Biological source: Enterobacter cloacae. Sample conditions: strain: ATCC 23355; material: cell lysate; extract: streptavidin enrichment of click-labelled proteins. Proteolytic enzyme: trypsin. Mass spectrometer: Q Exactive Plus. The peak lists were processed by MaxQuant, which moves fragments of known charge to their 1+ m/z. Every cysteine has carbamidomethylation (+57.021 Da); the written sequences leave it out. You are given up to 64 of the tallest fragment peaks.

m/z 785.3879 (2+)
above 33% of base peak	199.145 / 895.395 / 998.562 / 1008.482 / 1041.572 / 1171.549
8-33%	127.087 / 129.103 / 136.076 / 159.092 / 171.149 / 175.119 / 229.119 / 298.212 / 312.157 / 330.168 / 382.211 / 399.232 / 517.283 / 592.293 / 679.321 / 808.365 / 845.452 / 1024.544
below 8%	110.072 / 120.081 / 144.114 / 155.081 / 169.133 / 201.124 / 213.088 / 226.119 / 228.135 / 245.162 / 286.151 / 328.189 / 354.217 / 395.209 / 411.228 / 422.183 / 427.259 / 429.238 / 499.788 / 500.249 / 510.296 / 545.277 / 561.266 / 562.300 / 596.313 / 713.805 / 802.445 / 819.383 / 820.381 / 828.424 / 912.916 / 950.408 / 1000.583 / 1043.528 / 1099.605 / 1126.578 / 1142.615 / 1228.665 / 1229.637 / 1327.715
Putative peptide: KGNVFEGIADYNSR (confidence 60%)
Measured neutral mass: 1568.761 Da
Peaks accounted for: {"175.119": "y1", "1171.549": "y10", "399.232": "b4", "845.452": "b8", "820.381": "y7-H2O", "382.211": "b4-NH3", "828.424": "b8-NH3", "120.081": "imm(F)", "136.076": "imm(Y)"}